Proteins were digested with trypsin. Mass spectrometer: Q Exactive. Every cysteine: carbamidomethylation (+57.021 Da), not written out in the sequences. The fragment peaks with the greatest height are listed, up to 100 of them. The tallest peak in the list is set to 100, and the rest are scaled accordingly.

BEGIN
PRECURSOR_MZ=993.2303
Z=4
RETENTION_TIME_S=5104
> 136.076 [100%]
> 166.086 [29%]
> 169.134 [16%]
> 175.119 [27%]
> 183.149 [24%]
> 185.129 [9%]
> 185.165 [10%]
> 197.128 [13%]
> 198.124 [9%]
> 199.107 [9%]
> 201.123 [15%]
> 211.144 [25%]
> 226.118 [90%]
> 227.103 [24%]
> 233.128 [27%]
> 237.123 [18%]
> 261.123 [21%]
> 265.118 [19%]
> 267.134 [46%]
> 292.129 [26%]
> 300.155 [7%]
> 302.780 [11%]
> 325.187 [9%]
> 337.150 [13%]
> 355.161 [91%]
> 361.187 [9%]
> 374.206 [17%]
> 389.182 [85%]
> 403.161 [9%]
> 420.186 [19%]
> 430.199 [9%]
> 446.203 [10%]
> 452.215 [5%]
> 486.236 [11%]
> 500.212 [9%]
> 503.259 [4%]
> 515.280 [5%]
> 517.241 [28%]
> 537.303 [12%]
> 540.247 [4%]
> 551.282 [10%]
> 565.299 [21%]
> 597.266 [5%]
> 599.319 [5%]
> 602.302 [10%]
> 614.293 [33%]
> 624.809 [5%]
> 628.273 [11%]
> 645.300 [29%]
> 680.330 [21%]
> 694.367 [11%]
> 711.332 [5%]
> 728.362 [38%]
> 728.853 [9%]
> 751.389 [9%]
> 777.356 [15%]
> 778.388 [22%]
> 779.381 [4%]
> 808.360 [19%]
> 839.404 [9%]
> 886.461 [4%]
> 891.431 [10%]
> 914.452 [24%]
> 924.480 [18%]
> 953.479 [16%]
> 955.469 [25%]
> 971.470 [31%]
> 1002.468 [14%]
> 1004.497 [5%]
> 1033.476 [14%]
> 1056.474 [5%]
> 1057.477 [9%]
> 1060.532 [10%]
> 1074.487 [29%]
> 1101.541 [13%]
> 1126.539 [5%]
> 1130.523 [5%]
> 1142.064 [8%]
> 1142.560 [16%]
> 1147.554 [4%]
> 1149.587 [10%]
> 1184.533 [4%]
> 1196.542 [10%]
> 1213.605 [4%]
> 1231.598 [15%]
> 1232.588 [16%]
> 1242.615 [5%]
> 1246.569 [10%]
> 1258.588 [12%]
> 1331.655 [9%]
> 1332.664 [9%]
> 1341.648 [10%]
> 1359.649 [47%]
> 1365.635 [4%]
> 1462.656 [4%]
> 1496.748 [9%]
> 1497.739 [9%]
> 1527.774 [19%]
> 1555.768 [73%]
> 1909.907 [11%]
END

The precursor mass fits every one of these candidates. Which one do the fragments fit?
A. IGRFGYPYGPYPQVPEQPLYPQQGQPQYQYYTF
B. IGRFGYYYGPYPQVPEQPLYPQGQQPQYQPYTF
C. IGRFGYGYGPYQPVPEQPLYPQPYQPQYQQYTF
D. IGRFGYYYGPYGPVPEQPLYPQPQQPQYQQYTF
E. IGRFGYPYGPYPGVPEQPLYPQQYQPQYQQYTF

Candidate C. Matching the b and y ions to the spectrum gives 5 for A, 4 for B, 21 for C, 5 for D and 6 for E.

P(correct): 0.99
Ions assigned: imm(Y) at 136.076, y1 at 166.086, y2 at 267.134, int(QPV) at 325.187, int(PEQ-H2O) at 337.150, int(PEQ) at 355.161, int(PLY) at 374.206, int(PYQ) at 389.182, int(QYQ) at 420.186, y3 at 430.199, int(GPYQ) at 446.203, int(PEQP) at 452.215, b9²⁺ at 486.236, int(QPYQ) at 517.241, y4-H2O at 540.247, int(PVPEQ) at 551.282, int(PEQPL) at 565.299, int(PLYPQ) at 599.319, int(PQPYQ) at 614.293, int(PQYQQ) at 645.300, b12²⁺ at 680.330, b6 at 694.367, int(PEQPLY) at 728.362, b13²⁺ at 728.853, b7 at 751.389, int(PYQPQY) at 777.356, b14²⁺ at 778.388, int(PQYQQY) at 808.360, a8 at 886.461, b16²⁺ at 891.431, b8 at 914.452, b17²⁺ at 955.469, b9 at 971.470, y8-H2O at 1056.474, b19²⁺ at 1060.532, y8 at 1074.487, b20²⁺ at 1142.064, b20²⁺ isotope at 1142.560, y9-H2O at 1184.533, b11 at 1231.598, a12 at 1331.655, a12 isotope at 1332.664, b12-H2O at 1341.648, b12 at 1359.649, y11 at 1462.656, a14 at 1527.774, b14 at 1555.768, b17 at 1909.907